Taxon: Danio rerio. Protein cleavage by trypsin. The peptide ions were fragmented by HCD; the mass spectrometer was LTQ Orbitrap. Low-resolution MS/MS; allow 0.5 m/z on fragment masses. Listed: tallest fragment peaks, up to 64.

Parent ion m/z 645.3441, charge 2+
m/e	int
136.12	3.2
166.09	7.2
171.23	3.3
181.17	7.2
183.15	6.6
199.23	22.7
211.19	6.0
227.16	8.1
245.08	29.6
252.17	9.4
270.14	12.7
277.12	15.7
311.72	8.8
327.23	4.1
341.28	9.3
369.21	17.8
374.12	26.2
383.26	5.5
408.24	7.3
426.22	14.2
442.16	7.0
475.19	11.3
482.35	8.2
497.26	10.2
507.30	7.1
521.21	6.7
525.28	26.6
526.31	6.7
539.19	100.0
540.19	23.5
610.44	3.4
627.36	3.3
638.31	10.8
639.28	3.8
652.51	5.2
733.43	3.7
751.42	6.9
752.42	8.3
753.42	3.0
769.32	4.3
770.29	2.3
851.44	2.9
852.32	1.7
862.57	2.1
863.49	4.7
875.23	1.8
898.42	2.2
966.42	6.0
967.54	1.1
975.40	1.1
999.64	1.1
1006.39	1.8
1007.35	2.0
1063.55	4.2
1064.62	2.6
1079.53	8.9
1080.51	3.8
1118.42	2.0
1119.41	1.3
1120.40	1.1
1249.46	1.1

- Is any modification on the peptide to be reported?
  Yes - oxidation on M10.

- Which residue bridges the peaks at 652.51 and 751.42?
  The observed gap, 98.91, agrees with the residue mass of valine (V), 99.07.

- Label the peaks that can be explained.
  166.09: y1
199.23: a2
227.16: b2
277.12: y2-18
408.24: b4-17
442.16: y3
521.21: y4-18
539.19: y4
540.19: y4 13C
638.31: y5
639.28: y5 13C
652.51: b7
733.43: b8-18
751.42: b8
966.42: y9
1063.55: y10
1064.62: y10 13C

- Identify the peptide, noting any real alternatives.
  ILPTAVGVPM[Oxidation]EF
Est. probability: 95%

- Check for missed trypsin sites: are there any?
  Missed cleavages: none.